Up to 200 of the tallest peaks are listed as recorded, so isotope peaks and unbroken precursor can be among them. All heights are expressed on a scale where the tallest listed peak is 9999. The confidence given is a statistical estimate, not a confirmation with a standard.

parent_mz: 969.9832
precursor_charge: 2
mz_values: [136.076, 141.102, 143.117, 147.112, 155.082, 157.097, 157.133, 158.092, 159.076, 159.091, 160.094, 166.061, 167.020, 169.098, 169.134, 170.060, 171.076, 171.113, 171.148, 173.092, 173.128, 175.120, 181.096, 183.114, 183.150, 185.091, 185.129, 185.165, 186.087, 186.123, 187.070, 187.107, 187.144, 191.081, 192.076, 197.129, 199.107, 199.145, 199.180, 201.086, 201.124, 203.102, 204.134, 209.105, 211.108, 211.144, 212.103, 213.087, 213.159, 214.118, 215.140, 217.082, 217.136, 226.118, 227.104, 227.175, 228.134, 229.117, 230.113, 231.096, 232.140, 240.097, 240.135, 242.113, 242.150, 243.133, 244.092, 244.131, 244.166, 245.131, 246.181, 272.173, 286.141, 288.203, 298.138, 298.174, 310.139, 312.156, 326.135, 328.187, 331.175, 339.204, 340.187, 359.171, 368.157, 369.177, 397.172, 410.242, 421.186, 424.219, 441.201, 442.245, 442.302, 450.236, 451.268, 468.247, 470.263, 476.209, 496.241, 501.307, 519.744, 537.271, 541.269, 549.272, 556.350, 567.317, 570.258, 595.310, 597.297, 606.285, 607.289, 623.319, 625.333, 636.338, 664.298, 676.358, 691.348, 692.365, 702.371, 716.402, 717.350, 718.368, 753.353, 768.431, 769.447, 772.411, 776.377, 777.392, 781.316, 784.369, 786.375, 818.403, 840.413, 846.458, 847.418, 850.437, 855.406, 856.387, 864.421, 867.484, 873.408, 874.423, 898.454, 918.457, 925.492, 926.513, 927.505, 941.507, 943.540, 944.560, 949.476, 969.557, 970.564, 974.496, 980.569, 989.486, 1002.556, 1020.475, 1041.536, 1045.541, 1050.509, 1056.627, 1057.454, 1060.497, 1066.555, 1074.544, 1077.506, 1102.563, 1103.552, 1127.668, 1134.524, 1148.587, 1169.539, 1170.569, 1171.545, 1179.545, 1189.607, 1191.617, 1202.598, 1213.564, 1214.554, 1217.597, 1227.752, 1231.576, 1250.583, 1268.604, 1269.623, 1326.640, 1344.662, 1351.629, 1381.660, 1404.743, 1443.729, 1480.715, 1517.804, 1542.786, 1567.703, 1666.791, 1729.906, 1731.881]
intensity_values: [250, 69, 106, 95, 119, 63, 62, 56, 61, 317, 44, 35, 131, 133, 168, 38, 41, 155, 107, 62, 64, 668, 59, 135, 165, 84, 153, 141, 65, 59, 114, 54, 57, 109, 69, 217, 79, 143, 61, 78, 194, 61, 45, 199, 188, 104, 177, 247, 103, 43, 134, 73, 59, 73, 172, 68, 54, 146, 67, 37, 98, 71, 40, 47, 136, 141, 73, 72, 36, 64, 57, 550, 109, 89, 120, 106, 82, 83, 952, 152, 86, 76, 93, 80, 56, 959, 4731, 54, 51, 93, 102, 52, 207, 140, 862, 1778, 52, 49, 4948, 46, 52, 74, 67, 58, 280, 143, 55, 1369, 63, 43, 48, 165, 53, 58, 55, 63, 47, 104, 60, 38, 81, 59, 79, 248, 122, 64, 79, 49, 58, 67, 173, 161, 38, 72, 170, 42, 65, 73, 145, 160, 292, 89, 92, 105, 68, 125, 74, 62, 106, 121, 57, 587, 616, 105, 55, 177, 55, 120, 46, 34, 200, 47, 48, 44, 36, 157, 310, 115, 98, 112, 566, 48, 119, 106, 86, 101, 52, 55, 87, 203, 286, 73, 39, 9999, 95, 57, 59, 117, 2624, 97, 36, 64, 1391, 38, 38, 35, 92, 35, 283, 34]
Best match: [Gln->pyro-Glu]-QVDAVVLPGGFSYGDYLR [confident, 99%]
Modifications: cyclisation to pyroglutamate on the N-terminus; Theoretical neutral mass: 1937.9523 Da; Precursor error: -0.2 ppm; Share of listed intensity explained: 70%; Bonds covered: 15 of 17; Precursor neutral mass: 1937.952 Da
Fragment annotation: 136.076 (immonium Y), 143.117 (int(AV-CO)), 155.082 (int(PG)), 158.092 (y1-NH3), 159.076 (int(DA-CO)), 171.113 (int(AV)), 171.148 (int(VV-CO)), 175.120 (y1), 183.114 (a2), 183.150 (int(LP-CO)), 185.165 (int(VL-CO)), 187.070 (int(DA)), 199.145 (int(VV)), 211.108 (b2), 211.144 (int(LP)), 212.103 (int(PGG)), 213.159 (int(VL)), 286.141 (int(VDA)), 288.203 (y2), 298.138 (a3), 326.135 (b3), 359.171 (int(PGGF)), 369.177 (a4), 397.172 (b4), 451.268 (y3), 468.247 (a5), 496.241 (b5), 549.272 (y4-NH3), 567.317 (a6), 595.310 (b6), 606.285 (y5-NH3), 607.289 (y11-H2O²⁺), 623.319 (y5), 786.375 (y6), 855.406 (y7-H2O), 856.387 (y7-NH3), 873.408 (y7), 1020.475 (y8), 1066.555 (b11), 1077.506 (y9), 1134.524 (y10), 1213.564 (y11-H2O), 1214.554 (y11-NH3), 1231.576 (y11), 1326.640 (y12-H2O), 1344.662 (y12), 1443.729 (y13), 1542.786 (y14)

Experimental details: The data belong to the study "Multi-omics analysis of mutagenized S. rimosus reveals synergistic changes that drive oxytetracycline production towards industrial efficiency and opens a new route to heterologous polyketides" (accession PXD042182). The biological material was derived from Streptomyces rimosus subsp. rimosus. Conditions of this sample: material: cells. For digestion, trypsin was used. Data acquired on Q Exactive HF. Multiply charged fragments may be listed at their singly charged m/z, since the data were charge-deconvoluted.